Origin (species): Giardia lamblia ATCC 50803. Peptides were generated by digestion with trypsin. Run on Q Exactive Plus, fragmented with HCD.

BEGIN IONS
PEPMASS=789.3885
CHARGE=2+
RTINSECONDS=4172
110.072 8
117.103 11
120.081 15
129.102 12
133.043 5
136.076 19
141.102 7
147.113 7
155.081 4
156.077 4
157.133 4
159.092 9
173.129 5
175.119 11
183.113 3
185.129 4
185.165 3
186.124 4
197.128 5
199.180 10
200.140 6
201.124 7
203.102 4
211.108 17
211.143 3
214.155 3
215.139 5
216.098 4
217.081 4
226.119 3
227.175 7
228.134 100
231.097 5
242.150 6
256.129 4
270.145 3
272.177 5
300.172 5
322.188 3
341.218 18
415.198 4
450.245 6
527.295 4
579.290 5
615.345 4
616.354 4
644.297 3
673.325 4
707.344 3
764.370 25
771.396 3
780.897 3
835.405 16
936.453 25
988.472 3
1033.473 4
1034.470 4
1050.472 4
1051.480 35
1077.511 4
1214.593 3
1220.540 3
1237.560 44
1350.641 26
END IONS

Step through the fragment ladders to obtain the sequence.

The precursor sits at m/z 789.3885 with charge 2+, so the neutral mass is 1576.762 Da.

y-ion series, C-terminus onward, starting at 19.018 (water plus a proton):
y1 175.119: +156.101 = R
y2 322.188: +147.069 = F
y3 450.245: +128.057 = Q
y4 579.290: +129.045 = E
y5 707.344: +128.054 = Q
y6 764.370: +57.026 = G
y7 835.405: +71.035 = A
y8 936.453: +101.048 = T
y9 1051.480: +115.027 = D
y10 1237.560: +186.080 = W
y11 1350.641: +113.081 = L/I
Mass difference, last y ion to MH+: 227.13 = possibly A + R, or L/I + N, or Q + V (order not shown)

b series, reading in from the N-terminus, initial value a proton (1.007):
b2 228.134: +227.127 = possibly A + R, or L/I + N, or Q + V (order not shown)
b3 341.218: +113.084 = L/I
b4 527.295: +186.077 = W

Partial sequence: (227.127 Da)LWDTAGQEQFR. L = Leu or Ile.

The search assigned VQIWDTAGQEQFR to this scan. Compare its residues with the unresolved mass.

227.127 Da is VQ, whose residues add up to 227.127.
Whole peptide: calculated 1576.763 Da, measured 1576.762.

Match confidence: 99%
Peak identities: immonium F (120.081) | immonium W (159.092) | y1 (175.119) | a2 (200.140) | b2-NH3 (211.108) | int. QI-CO (214.155) | int. DT (217.081) | b2 (228.134) | int. QI (242.150) | int. IW-CO (272.177) | int. IW (300.172) | y2 (322.188) | b3 (341.218) | int. IWD (415.198) | y3 (450.245) | b4 (527.295) | y4 (579.290) | y5 (707.344) | y6 (764.370) | y7 (835.405) | y8 (936.453) | y9-H2O (1033.473) | y9-H2O isotope (1034.470) | y9 (1051.480) | y10-NH3 (1220.540) | y10 (1237.560) | y11 (1350.641)